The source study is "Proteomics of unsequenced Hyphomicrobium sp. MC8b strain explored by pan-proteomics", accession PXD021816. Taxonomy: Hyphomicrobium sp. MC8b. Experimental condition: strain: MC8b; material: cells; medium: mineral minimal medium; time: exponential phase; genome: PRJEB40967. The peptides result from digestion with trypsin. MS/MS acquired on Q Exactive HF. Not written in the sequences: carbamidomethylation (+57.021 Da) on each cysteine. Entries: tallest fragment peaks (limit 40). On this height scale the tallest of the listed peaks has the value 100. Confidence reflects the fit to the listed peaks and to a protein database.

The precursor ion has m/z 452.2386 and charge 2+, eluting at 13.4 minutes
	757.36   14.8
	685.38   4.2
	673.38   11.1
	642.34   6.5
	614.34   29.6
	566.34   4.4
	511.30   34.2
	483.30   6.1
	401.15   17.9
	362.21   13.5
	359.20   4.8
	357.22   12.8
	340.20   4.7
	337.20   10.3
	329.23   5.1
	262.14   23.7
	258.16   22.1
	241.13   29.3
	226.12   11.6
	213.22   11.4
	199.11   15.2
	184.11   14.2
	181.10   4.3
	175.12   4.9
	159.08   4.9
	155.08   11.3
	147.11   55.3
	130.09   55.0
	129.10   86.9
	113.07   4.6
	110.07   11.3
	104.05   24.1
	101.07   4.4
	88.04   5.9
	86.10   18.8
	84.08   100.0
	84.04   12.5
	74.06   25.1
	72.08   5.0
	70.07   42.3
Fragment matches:
70.07 imm(P)
72.08 imm(V)
74.06 a1
84.08 imm(K-NH3)
88.04 imm(D)
104.05 imm(M)
129.10 y1-H2O
130.09 y1-NH3
147.11 y1
155.08 internal PG
241.13 b2-NH3
258.16 b2
262.14 y2
329.23 a3
340.20 b3-NH3
357.22 b3
401.15 internal PGMD
483.30 a5
511.30 b5
642.34 b6
757.36 b7
Best match: TRVPGMDK
ID confidence: confident
Error: -1.9 ppm | Backbone bonds with an ion: 5 of 7 | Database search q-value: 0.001 | Residues the ladder does not order: T1-R2, P4-G5